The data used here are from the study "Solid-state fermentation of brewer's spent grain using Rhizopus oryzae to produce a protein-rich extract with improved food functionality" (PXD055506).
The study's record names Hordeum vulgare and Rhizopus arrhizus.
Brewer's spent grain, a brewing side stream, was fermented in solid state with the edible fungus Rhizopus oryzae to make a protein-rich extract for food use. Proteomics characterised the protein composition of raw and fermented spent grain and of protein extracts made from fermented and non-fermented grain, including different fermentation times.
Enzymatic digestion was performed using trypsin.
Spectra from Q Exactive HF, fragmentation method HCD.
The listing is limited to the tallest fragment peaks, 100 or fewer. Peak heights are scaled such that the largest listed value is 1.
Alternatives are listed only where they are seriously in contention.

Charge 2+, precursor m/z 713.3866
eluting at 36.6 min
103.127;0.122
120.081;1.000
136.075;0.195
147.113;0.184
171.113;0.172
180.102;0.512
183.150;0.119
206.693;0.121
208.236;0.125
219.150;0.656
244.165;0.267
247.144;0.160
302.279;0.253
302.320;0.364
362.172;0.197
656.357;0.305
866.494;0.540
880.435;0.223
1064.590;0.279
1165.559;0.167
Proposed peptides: {"FVDPTPLPDSIPK": 0.99}
Formula: C67H104N14O20 | Calculated monoisotopic mass: 1424.7551 Da | Share of listed intensity explained: 60% | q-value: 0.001 | Stretches of unproven order: F1-V2, P4-T5, P6-L7, P8-I11
Assignments:
mz,ion
120.081,immonium F
147.113,y1
219.150,a2
244.165,y2
247.144,b2
362.172,b3
656.357,y6
866.494,y8
1064.590,y10